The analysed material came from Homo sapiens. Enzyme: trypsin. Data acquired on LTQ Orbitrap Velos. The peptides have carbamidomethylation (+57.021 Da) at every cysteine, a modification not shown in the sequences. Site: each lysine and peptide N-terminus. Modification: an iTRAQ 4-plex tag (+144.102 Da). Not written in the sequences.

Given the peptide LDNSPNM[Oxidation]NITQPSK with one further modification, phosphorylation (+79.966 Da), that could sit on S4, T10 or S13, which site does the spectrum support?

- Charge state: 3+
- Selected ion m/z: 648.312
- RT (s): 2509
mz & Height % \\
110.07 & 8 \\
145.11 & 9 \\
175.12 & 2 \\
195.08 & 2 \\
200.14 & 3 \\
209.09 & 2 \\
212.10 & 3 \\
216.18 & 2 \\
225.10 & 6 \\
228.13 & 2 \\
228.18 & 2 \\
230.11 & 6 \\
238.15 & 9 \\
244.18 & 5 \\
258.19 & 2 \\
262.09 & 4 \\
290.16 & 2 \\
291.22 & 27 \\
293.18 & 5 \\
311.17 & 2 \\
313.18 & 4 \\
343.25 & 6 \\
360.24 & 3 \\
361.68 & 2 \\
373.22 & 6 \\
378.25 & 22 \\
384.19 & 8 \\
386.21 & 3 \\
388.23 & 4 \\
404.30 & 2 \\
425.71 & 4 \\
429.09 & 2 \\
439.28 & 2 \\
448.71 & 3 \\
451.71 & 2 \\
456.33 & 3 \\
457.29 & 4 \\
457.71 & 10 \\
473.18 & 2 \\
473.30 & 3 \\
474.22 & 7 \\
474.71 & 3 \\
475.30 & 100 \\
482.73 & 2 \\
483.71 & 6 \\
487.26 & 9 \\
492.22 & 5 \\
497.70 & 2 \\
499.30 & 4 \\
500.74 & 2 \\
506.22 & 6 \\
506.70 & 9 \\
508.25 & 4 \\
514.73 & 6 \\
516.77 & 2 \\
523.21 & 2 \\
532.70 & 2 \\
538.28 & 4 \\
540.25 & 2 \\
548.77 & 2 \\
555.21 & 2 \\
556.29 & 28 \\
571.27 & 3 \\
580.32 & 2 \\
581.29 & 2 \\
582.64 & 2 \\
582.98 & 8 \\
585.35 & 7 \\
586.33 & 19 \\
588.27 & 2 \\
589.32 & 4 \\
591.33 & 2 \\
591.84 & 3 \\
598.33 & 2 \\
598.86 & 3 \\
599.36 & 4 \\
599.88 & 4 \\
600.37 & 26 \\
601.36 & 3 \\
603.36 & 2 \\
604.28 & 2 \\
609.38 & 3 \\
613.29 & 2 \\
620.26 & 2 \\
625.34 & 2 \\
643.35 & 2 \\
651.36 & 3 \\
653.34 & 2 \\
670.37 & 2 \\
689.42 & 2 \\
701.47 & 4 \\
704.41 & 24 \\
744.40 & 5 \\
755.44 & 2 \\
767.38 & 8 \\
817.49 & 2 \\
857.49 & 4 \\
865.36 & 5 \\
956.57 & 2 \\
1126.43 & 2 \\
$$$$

Modification site S4, peptide LDNS[Phospho]PNM[Oxidation]NITQPSK. A fit to y5 at 704.41, y6 at 817.49 and b6 at 865.36 is obtained with S4 and not with T10. Judged by y2 at 378.25, y3 at 475.30 and y5 at 704.41, the fit is to S4 and not to S13.

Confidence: 99%
Peak labels: 145.11 -> cleaved tag | 200.14 -> internal-NI-CO | 212.10 -> internal-PN | 228.13 -> internal-NI | 230.11 -> internal-TQ | 238.15 -> y3^2 | 258.19 -> b1 | 262.09 -> internal-NM[Oxidation] | 291.22 -> y1 | 293.18 -> y4-H2O^2 | 360.24 -> y2-H2O | 373.22 -> b2 | 378.25 -> y2 | 457.29 -> y3-H2O | 473.18 -> internal-PNM[Oxidation]N | 475.30 -> y3 | 487.26 -> b3 | 556.29 -> b4-H3PO4 | 585.35 -> y4-H2O | 586.33 -> y4-NH3 | 603.36 -> y4 | 653.34 -> b5-H3PO4 | 704.41 -> y5 | 767.38 -> b6-H3PO4 | 817.49 -> y6 | 865.36 -> b6 | 1126.43 -> b8